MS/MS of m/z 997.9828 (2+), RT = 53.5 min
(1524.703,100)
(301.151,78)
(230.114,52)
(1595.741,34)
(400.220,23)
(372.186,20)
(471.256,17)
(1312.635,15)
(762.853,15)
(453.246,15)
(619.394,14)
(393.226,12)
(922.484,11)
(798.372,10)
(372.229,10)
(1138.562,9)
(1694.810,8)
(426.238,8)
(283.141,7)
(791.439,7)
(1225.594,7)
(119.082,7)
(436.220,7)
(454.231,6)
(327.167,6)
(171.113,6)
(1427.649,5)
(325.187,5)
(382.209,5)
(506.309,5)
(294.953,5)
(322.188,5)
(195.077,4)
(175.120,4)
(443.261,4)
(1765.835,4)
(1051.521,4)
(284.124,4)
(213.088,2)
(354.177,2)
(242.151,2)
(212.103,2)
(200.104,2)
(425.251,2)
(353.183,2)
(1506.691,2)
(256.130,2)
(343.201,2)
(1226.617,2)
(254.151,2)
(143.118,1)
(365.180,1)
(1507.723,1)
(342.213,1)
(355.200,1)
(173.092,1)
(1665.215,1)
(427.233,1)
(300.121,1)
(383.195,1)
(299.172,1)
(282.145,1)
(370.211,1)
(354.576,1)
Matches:
#1 TQAVAPDSSSEMGDLLAFR | near certain
PTMs: none | Formula: C84H135N23O31S | Bond coverage: 15 of 18 | Observed mass: 1993.951 Da | Order taken from the database: T1-Q2, D7-S8, G13-D14
Ion assignments:
m/z 175.120: y1+
m/z 322.188: y2+
m/z 393.226: y3+
m/z 506.309: y4+
m/z 619.394: y5+
m/z 791.439: y7+
m/z 922.484: y8+
m/z 1051.521: y9+
m/z 1138.562: y10+
m/z 1225.594: y11+
m/z 1427.649: y13+
m/z 1524.703: y14+
m/z 762.853: y14++
m/z 1595.741: y15+
m/z 798.372: y15++
m/z 1694.810: y16+
m/z 1765.835: y17+
m/z 230.114: b2+
m/z 301.151: b3+
m/z 400.220: b4+
m/z 471.256: b5+
m/z 1506.691: y14-H2O+
m/z 212.103: b2-H2O+
m/z 213.088: b2-NH3+
m/z 283.141: b3-H2O+
m/z 284.124: b3-NH3+
m/z 382.209: b4-H2O+
m/z 383.195: b4-NH3+
m/z 453.246: b5-H2O+
m/z 454.231: b5-NH3+
m/z 443.261: a5+
m/z 143.118: AV-CO internal
m/z 171.113: AV internal
m/z 200.104: QA internal
m/z 242.151: AVA internal
m/z 299.172: QAV internal
m/z 300.121: PDS internal
m/z 370.211: QAVA internal

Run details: Sample: Homo sapiens. Precursor fragmentation: HCD.